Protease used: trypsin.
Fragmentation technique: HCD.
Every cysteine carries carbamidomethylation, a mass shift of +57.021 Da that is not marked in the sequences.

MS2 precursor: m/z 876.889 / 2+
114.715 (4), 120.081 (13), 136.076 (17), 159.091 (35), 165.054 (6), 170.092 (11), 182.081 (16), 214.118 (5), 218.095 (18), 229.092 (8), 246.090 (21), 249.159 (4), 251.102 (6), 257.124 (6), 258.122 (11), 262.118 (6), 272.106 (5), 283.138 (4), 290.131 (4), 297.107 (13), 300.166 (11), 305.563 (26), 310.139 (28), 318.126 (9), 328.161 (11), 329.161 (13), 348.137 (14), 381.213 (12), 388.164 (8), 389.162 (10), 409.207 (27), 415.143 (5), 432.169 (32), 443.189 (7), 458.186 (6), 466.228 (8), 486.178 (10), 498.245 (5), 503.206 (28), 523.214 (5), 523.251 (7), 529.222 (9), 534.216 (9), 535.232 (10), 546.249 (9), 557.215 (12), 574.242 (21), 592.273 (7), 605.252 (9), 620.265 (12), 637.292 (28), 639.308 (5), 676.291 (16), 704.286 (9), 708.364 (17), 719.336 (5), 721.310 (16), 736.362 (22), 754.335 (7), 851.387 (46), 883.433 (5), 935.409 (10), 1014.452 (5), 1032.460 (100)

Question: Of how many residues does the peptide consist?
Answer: The peptide has 16 residues.

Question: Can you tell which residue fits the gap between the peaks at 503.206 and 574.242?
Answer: The interval measures 71.036 and matches alanine (A), residue mass 71.037.

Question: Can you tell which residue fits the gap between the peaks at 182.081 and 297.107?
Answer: Delta = 115.026; match: aspartate (D) (residue mass 115.027).

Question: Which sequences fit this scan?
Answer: NMWAAFPPDVGGNVDY [very high]

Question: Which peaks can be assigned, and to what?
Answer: 120.081 = imm(F), 136.076 = imm(Y), 159.091 = imm(W), 182.081 = y1, 214.118 = int. NV, 218.095 = a2, 229.092 = int. GGN, 246.090 = b2, 258.122 = int. WA, 290.131 = int. MW-CO, 297.107 = y2, 310.139 = int. PPD, 318.126 = int. MW, 328.161 = int. VGGN, 329.161 = int. WAA, 389.162 = int. MWA, 409.207 = int. PPDV, 415.143 = b3-NH3, 432.169 = b3, 466.228 = int. PPDVG, 486.178 = b4-NH3, 503.206 = b4, 523.251 = int. PPDVGG, 546.249 = a5, 557.215 = b5-NH3, 574.242 = b5, 704.286 = b6-NH3, 721.310 = b6, 935.409 = y9, 1014.452 = y10-H2O, 1032.460 = y10

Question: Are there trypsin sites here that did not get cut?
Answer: No missed sites.